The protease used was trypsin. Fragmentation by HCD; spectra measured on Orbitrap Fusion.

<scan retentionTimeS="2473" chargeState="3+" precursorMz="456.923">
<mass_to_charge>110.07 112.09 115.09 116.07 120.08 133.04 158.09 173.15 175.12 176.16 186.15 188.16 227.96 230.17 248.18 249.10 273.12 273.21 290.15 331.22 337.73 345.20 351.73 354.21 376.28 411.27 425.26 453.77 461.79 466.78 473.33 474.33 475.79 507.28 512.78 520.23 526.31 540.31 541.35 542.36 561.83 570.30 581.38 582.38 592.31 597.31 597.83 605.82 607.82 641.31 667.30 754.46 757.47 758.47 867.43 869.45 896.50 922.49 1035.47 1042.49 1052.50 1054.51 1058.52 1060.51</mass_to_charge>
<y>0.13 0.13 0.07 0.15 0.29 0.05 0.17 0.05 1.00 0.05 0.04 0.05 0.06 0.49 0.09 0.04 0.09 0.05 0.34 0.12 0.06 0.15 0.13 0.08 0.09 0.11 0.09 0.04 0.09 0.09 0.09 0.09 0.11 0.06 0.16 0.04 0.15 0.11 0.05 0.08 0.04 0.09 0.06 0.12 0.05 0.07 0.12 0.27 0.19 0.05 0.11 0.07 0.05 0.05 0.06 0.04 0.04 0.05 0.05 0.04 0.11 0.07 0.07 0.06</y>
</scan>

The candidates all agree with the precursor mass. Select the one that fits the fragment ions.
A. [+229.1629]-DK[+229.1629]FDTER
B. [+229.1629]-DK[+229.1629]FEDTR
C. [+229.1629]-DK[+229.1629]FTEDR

Answer: C
Counting the matched b and y ions gives 8 for A, 8 for B and 11 for C.

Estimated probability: 0.99
Fragment assignments: y1 = 175.12, y2 = 290.15, y4 = 520.23, y5 = 667.30, y6++ = 512.78, b1 = 345.20, b2++ = 351.73, b3++ = 425.26, b4++ = 475.79, b5++ = 540.31, b6++ = 597.83, y1-NH3 = 158.09, y2-NH3 = 273.12, b4-H2O++ = 466.78, immonium R-NH3 = 112.09, immonium F = 120.08, cleaved tag = 230.17